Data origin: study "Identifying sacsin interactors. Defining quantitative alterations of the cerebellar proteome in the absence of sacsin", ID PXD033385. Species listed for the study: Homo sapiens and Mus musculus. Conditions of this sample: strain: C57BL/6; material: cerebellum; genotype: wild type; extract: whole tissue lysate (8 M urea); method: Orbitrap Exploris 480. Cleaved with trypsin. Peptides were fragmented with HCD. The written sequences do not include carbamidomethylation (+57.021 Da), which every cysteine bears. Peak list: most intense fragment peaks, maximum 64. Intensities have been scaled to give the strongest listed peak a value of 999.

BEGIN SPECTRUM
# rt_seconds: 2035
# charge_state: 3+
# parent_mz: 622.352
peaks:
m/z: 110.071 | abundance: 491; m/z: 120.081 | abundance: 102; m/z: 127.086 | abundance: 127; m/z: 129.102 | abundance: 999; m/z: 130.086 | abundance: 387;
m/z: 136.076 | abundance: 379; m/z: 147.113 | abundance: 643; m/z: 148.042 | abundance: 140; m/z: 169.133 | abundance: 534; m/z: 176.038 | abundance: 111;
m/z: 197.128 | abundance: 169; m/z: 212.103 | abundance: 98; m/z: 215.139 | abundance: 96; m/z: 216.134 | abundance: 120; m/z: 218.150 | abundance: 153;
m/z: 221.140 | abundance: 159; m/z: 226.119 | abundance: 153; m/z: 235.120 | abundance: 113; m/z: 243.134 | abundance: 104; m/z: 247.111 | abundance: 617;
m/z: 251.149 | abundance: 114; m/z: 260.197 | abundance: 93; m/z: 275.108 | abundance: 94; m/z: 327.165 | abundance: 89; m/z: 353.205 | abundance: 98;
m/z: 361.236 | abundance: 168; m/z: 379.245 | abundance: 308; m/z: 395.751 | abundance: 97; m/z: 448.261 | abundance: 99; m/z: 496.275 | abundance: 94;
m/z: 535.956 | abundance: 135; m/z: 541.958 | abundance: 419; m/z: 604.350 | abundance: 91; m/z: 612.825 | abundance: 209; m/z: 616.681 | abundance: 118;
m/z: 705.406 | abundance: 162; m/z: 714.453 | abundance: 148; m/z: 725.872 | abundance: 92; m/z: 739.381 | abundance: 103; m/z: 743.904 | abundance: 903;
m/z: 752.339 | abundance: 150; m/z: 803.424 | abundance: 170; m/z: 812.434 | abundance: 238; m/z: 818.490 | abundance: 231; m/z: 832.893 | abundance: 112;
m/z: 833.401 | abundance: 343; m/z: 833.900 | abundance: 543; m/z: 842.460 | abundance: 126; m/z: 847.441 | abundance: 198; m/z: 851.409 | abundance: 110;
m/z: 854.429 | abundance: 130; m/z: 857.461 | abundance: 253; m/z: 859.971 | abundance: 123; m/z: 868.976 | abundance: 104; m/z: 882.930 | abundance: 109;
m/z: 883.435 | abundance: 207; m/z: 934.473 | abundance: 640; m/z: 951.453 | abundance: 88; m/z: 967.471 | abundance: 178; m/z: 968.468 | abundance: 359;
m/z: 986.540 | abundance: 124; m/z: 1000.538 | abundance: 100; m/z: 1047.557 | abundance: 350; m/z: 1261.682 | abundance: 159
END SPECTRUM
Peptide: KIHPQTIISGWREATK, 99%
PTMs: none; Matched intensity: 48%; Bonds covered: 8 of 15; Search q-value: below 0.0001; Taxon: Mus musculus; Precursor neutral mass: 1864.034 Da; Order taken from the database: P4-T6, G10-T15
Assignments:
immonium H	110.071
y1-H2O	129.102
y1-NH3	130.086
y1	147.113
int(PQT)	327.165
b6 2+	353.205
b3-H2O	361.236
b3	379.245
y13 3+	496.275
y14 3+	541.958
prec-NH3 3+	616.681
b6	705.406
y13 2+	743.904
y14-H2O 2+	803.424
y14 2+	812.434
b7	818.490
y7	847.441
b15 2+	859.971
y15 2+	868.976
y8	934.473
y9	1047.557